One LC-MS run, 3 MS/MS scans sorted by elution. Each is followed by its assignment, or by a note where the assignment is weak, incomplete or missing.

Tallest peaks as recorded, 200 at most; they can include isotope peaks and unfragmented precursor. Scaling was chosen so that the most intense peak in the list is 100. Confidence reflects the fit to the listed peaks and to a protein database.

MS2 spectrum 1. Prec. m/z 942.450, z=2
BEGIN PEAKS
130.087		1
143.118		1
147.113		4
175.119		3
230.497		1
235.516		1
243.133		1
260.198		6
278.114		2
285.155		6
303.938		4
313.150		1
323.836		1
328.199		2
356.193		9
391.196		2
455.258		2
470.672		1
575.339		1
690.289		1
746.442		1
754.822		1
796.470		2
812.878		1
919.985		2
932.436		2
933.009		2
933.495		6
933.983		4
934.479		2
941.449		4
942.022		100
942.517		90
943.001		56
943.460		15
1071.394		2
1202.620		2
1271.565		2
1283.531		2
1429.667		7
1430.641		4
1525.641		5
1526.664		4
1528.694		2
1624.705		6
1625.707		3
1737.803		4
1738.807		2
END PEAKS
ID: AVNAVGTSENSQESEVIK with a sodium ion in place of a proton (+21.982 Da) (unlocalised), 40%
Measured neutral mass: 1882.885 Da
Assignments: 130.09: y(1)-NH3, 143.12: a(2), 147.11: y(1), 260.20: y(2), 285.16: b(3), 328.20: a(4), 356.19: b(4), 455.26: b(5), 575.34: y(5), 1271.57: y(11), 1429.67: y(13), 1525.64: b(15), 1528.69: y(14), 1624.71: b(16), 1625.71: b(16) iso1, 1737.80: b(17), 1738.81: b(17) iso1

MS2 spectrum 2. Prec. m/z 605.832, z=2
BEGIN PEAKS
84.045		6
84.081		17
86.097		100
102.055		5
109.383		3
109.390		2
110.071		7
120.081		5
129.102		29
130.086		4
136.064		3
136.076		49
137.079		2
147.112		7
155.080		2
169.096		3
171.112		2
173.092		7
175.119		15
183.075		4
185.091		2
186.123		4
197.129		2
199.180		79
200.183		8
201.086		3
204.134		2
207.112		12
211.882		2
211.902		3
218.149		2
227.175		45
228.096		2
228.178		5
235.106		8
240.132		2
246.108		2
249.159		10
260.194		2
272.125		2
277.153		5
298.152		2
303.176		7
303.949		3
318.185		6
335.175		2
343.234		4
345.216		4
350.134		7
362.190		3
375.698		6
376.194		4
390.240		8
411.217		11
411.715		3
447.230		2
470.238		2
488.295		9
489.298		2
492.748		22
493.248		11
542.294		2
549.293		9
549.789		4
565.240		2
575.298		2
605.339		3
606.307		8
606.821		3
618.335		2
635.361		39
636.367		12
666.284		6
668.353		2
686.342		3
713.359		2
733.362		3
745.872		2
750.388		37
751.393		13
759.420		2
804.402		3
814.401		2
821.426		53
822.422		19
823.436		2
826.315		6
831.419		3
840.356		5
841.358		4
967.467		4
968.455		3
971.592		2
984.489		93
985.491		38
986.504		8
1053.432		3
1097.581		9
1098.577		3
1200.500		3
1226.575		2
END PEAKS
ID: ILYADFK[+57.0215]QR, 90%
Theoretical neutral mass: 1209.6506 Da | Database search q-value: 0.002 | Measured neutral mass: 1209.649 Da | Order not fixed by the main ion series: none
Assignments: 84.05: immonium Q-NH3, 86.10: immonium L/I, 120.08: immonium F, 136.08: immonium Y, 137.08: immonium Y iso1, 175.12: y(1), 199.18: a(2), 200.18: a(2) iso1, 207.11: int. YA-CO, 227.18: b(2), 228.18: b(2) iso1, 235.11: int. YA, 249.16: int. LY-CO, 277.15: int. LY, 303.18: y(2), 318.19: y(4)++, 350.13: int. YAD, 375.70: y(5)++, 390.24: b(3), 411.22: y(6)++, 411.72: y(6)++ iso1, 488.30: y(3), 489.30: y(3) iso1, 492.75: y(7)++, 493.25: y(7)++ iso1, 549.29: y(8)++, 618.34: y(4)-NH3, 635.36: y(4), 636.37: y(4) iso1, 733.36: y(5)-NH3, 750.39: y(5), 751.39: y(5) iso1, 804.40: y(6)-NH3, 821.43: y(6), 822.42: y(6) iso1, 967.47: y(7)-NH3, 984.49: y(7), 985.49: y(7) iso1, 1097.58: y(8), 1098.58: y(8) iso1

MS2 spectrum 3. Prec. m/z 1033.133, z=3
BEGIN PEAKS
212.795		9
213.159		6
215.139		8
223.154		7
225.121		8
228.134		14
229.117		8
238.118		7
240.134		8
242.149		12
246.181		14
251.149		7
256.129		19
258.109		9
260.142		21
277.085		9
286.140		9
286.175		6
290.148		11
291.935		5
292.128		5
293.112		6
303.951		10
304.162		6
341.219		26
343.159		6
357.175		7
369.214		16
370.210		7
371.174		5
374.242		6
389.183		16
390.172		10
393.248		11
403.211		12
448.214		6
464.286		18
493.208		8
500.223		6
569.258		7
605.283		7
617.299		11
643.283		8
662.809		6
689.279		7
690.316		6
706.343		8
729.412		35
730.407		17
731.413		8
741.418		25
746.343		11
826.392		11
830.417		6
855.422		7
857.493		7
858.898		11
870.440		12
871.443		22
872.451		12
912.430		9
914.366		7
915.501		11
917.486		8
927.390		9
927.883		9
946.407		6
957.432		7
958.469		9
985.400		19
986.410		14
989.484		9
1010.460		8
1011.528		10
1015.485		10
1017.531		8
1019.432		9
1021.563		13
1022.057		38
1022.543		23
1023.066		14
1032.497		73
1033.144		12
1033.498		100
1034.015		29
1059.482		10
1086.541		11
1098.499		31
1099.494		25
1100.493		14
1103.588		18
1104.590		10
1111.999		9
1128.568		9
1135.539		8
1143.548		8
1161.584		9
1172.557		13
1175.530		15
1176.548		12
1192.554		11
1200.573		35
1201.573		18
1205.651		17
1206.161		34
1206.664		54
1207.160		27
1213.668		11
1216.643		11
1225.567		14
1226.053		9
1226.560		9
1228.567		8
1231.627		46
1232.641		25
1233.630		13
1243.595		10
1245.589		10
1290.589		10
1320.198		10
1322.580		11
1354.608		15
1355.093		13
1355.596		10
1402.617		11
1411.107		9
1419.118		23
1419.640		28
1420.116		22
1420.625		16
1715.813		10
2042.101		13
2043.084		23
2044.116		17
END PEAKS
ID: MKEEEVEALLAGQEDSNGC[+57.0215]INYEAFVK with an aluminium ion in place of three protons (+23.958 Da); the site is not settled, 90%
Measured neutral mass: 3096.377 Da
Assignments: 246.18: y(2), 260.14: b(2), 371.17: b(3)-H2O, 389.18: b(3), 393.25: y(3), 464.29: y(4), 500.22: b(4)-H2O, 706.34: b(13)-NH3++, 746.34: b(6), 870.44: y(7), 946.41: b(8), 1059.48: b(9), 1112.00: y(20)++, 1143.55: y(9), 1200.57: y(10), 1201.57: y(10) iso1, 1226.05: y(22)++, 1226.56: y(22)++ iso1, 1290.59: y(23)++, 1355.09: y(24)++, 1355.60: y(24)++ iso1, 1411.11: y(25)-NH3++, 1419.64: y(25)++

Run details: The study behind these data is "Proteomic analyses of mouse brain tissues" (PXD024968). The sample was sourced from Mus musculus. Protease for the digest: trypsin. The fragmentation method was HCD, and the measurements were made on Q Exactive HF.